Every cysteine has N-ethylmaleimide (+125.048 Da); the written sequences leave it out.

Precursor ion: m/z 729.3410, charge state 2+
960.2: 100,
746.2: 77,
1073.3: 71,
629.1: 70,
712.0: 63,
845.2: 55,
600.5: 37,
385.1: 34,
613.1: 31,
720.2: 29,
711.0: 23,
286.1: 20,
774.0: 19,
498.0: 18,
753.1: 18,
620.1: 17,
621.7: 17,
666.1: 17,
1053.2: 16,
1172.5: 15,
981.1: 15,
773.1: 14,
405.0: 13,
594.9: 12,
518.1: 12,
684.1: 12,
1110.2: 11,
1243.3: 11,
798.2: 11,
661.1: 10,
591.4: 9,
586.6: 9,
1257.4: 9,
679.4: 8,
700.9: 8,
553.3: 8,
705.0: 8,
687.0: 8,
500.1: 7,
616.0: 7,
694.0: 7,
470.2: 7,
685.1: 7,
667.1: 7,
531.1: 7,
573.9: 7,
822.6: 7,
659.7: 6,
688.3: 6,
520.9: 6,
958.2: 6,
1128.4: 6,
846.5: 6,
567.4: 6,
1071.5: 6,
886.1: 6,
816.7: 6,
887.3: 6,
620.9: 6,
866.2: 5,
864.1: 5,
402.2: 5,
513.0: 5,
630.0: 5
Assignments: 405.0 y5; 518.1 y6 +L; 746.2 y7 +C; 845.2 y8 +V; 960.2 y9 +D; 1073.3 y10 +L; 1172.5 y11 +V; 586.6 y11 2+; 700.9 y12 2+ +C; 286.1 b2 +GC; 385.1 b3 +V; 498.0 b4 +L; 613.1 b5 +D; 1053.2 b8 +VCL; 1110.2 b9 +G; 500.1 y6-H2O; 470.2 a4; 720.2 p-H2O 2+
Matches:
1) GCVLDVCLGGGSK - 0.99
Backbone bonds with an ion: 9 of 12
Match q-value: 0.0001
Species: Mus musculus
Order not shown by the fragments: G10-K13

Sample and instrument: The peptides come from proteins digested with trypsin. The spectra come from Orbitrap Fusion Lumos, and fragmentation was by CID. Fragment m/z values are accurate only to about 0.5.